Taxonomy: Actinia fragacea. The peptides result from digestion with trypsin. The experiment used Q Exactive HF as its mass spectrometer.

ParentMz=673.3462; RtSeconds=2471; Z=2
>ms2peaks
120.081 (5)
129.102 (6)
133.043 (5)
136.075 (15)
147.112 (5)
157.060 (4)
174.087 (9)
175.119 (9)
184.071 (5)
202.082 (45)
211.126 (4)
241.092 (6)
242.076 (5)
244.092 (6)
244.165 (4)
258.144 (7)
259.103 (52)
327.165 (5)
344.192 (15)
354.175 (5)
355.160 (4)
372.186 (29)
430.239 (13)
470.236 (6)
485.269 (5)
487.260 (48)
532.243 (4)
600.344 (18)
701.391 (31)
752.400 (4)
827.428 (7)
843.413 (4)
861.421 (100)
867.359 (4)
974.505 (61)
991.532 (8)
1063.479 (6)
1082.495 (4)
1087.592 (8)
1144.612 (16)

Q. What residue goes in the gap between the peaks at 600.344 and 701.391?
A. The gap comes to 101.047. The residue that fits is threonine (T), residue mass 101.048.

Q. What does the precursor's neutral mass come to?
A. 1344.678 Da, found by subtracting 1.00728 from the m/z and multiplying the difference by 2.

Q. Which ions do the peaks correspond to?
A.
175.119 → y1 +R
430.239 → y4 +PAS
487.260 → y5 +G
600.344 → y6 +I
701.391 → y7 +T
861.421 → y8 +C(cam)
974.505 → y9 +I
1087.592 → y10 +L
1144.612 → y11 +G
202.082 → b2 +NS
259.103 → b3 +G
372.186 → b4 +L
485.269 → b5 +I
470.236 → y5-NH3
843.413 → y8-H2O
184.071 → b2-H2O
241.092 → b3-H2O
242.076 → b3-NH3
354.175 → b4-H2O
355.160 → b4-NH3
174.087 → a2
344.192 → a4
258.144 → int(SGL)
133.043 → immonium C(cam)

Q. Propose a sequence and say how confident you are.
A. NSGLIC(cam)TIGPASR - 0.99